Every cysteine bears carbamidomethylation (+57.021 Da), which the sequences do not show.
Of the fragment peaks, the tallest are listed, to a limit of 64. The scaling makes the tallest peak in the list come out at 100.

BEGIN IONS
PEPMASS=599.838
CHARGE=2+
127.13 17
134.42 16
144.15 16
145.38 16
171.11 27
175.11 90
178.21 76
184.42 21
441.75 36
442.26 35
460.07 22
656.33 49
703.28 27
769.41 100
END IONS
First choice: EDVAQLLLAAVG
Estimated confidence: 90%
Chemical formula: C53H91N13O18 | Share of listed intensity explained: 49% | Backbone bonds with an ion: 3 of 11 | From protein: Coatomer subunit gamma (LOC113502389, A0A7E5WGA9) | Residues: 852-863 | Measured neutral mass: 1197.661 Da | Order not shown by the fragments: E1-L6, L8-A10, V11-G12
Peak labels: 769.41: b7, 175.11: y2, 656.33: b6, 171.11: int VA

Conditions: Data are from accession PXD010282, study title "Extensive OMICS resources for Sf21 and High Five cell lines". The study covers Spodoptera frugiperda and Trichoplusia ni. Sample conditions: strain: High Five; material: cells; extract: tryptic peptides, high pH reversed-phase prefractionated; method: MaxQuant Andromeda peak list, HCD FTMS. enzyme=trypsin. The software merged each recognised isotope cluster into one peak at charge 1.